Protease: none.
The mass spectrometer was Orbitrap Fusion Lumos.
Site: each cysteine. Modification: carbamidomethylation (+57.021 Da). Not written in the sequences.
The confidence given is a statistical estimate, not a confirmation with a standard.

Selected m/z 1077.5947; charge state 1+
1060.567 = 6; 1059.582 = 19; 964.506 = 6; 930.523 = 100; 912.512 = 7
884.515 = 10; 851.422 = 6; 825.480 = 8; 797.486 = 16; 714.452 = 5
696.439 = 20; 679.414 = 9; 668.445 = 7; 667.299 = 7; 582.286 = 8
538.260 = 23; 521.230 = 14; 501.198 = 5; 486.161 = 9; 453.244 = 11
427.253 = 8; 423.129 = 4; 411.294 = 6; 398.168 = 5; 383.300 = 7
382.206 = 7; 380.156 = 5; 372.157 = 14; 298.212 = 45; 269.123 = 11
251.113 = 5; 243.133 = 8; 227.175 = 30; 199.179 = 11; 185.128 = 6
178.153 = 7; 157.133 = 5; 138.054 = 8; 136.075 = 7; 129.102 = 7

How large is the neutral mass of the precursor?
1076.587 Da = 1 × (m/z − 1.00728).

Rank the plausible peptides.
#1 ILAIERESF - secure

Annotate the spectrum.
LA-CO internal	157.133
LA internal	185.128
a2	199.179
b2	227.175
IE internal	243.133
b3	298.212
a4	383.300
b4	411.294
LAIE internal	427.253
y4-NH3	521.230
y4	538.260
y5	667.299
a6	668.445
b6-NH3	679.414
b6	696.439
a7	797.486
b7	825.480
y7	851.422
a8	884.515
b8	912.512
y8	964.506
precursor-H2O	1059.582
precursor-NH3	1060.567

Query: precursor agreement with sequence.
A theoretical m/z of 1077.5939 puts the error at +0.8 ppm.

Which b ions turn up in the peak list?
b2, b3, b4, b6, b7 and b8.